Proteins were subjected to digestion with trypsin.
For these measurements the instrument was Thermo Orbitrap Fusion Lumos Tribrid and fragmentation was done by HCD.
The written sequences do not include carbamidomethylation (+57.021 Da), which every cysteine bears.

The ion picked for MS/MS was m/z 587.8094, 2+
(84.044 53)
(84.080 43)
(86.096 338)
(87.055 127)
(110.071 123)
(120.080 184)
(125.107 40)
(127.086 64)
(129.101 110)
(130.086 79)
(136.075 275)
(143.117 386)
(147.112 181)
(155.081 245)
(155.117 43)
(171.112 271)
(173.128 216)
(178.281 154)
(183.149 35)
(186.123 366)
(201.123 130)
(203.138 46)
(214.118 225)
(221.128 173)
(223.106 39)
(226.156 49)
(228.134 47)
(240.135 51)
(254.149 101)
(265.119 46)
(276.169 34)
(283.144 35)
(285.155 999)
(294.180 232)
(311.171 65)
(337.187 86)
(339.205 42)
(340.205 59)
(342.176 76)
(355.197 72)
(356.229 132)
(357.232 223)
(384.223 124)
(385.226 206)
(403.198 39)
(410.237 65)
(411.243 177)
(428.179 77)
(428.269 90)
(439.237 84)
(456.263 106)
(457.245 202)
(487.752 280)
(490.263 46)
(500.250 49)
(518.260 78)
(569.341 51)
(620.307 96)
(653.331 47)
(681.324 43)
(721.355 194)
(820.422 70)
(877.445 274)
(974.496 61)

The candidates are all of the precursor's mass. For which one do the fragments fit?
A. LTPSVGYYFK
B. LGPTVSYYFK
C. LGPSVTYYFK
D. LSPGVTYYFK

Selected: D, LSPGVTYYFK. Matched b and y ions per candidate: 4 for A, 5 for B, 8 for C and 11 for D.

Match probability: 99%
Peaks accounted for:
m/z 84.080: K-NH3 immonium
m/z 86.096: L/I immonium
m/z 120.080: F immonium
m/z 129.101: y1-H2O
m/z 130.086: y1-NH3
m/z 136.075: Y immonium
m/z 147.112: y1
m/z 173.128: a2
m/z 201.123: b2
m/z 254.149: int(PGV)
m/z 276.169: y2-H2O
m/z 294.180: y2
m/z 337.187: b4-H2O
m/z 355.197: b4
m/z 428.179: int(TYY)
m/z 457.245: y3
m/z 487.752: y8²⁺
m/z 518.260: int(PGVTY)
m/z 620.307: y4
m/z 681.324: int(PGVTYY)
m/z 721.355: y5
m/z 820.422: y6
m/z 877.445: y7
m/z 974.496: y8